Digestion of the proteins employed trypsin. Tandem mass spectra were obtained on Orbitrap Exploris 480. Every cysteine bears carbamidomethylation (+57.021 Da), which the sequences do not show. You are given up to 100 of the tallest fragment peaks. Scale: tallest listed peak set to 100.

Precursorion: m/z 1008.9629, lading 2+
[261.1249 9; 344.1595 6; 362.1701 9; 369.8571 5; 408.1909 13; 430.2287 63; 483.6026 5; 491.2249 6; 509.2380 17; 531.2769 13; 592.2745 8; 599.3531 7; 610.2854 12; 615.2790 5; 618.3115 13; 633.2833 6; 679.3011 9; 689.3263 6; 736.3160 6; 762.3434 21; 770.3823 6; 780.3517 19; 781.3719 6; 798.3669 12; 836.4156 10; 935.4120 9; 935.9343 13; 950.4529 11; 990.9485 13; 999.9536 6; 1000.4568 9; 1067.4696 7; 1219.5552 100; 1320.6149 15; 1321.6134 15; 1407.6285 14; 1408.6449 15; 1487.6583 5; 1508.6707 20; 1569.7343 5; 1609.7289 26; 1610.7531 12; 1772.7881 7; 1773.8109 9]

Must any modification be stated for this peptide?
Yes; deamidation on N10.

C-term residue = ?
Lysine, symbol K.

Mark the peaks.
y4 430.2287, y5 531.2769, y6 618.3115, y8 836.4156, y9 950.4529, y12 1219.5552, y13 1320.6149, y14 1407.6285, y15 1508.6707, y16 1609.7289, y17 1772.7881, y18(2+) 935.4120, b3 408.1909, b4 509.2380, b5 610.2854, b7 798.3669, b10 1067.4696, b4-18 491.2249, b5-18 592.2745, b6-18 679.3011, b7-18 780.3517, precursor-18(2+) 999.9536, precursor-17(2+) 1000.4568, int(PY) 261.1249, int(PYT-18) 344.1595, int(PYT) 362.1701, y13 isotope 1321.6134

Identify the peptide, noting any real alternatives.
1. FPYTTSTPGN(deam)NFASTPEGK, 0.95

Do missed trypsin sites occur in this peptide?
No missed cleavages.